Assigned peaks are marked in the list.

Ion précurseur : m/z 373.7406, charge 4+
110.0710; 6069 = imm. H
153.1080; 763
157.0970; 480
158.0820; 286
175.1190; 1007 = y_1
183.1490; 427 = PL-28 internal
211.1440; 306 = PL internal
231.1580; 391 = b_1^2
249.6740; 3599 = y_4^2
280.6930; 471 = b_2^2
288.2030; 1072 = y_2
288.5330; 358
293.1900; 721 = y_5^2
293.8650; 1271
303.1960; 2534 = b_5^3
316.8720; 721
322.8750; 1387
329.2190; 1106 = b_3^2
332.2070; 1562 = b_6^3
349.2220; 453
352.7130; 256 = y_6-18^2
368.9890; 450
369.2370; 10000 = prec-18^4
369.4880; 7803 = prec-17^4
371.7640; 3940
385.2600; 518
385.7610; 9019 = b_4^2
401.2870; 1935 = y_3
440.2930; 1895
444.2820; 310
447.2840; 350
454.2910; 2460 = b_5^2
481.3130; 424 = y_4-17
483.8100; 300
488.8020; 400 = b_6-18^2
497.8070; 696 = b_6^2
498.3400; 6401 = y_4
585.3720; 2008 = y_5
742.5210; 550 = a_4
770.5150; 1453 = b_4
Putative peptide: [iTRAQ8plex]-RVPLHSPLLR (prob. 99%)
Elemental formula: C61[13C]7H118N21[15N]O15
Monoisotopic mass: 1490.9352 Da
Bonds covered: 9 of 9
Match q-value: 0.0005
Protein match: 50S ribosomal protein L19, chloroplastic (PTTT1_LOCUS4701, A0A8J9SNI4)
Organism: Phaeodactylum tricornutum
Neutral mass: 1490.933 Da
Order taken from the database: none

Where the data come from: Sample species: Phaeodactylum tricornutum. The enzyme used for digestion was trypsin. Measurements were performed with LTQ Orbitrap Velos as the instrument.